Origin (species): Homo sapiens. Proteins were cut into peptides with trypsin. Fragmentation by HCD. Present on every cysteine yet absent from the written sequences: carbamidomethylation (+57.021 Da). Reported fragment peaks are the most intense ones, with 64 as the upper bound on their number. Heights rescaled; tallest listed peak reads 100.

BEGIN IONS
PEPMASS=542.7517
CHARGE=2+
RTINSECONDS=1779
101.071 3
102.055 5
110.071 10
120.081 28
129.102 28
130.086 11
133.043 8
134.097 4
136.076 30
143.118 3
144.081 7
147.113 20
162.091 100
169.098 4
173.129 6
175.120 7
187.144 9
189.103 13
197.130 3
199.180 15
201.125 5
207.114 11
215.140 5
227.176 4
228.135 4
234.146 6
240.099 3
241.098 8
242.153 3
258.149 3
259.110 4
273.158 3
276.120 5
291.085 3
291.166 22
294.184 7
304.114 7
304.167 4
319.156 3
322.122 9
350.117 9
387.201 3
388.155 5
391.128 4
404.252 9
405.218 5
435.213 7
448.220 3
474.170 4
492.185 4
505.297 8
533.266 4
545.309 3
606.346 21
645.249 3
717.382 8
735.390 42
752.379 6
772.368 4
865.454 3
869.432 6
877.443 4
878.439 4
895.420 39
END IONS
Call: (+42.01)-FCETTIGSK
P(correct): 99%
Molecular formula: C46H73N11O17S
Calculated mass: 1083.4907 Da
Precursor error: -1.7 ppm
Share of listed intensity explained: 62%
Protein: Glycerol-3-phosphate dehydrogenase 1-like protein (GPD1L, Q8N335)
Protein's organism: Homo sapiens
Residues the ladder does not order: none
Fragment matches:
- 147.113: y1
- 234.146: y2
- 291.166: y3
- 404.252: y4
- 505.297: y5
- 606.346: y6
- 735.390: y7
- 895.420: y8
- 448.220: y8 2+
- 350.117: b2
- 129.102: y1-H2O
- 130.086: y1-NH3
- 273.158: y3-H2O
- 717.382: y7-H2O
- 162.091: a1
- 322.122: a2
- 187.144: TI-CO internal
- 197.130: TI-H2O internal
- 215.140: TI internal
- 391.128: CET internal
- 102.055: E immonium
- 120.081: F immonium
- 133.043: C(cam) immonium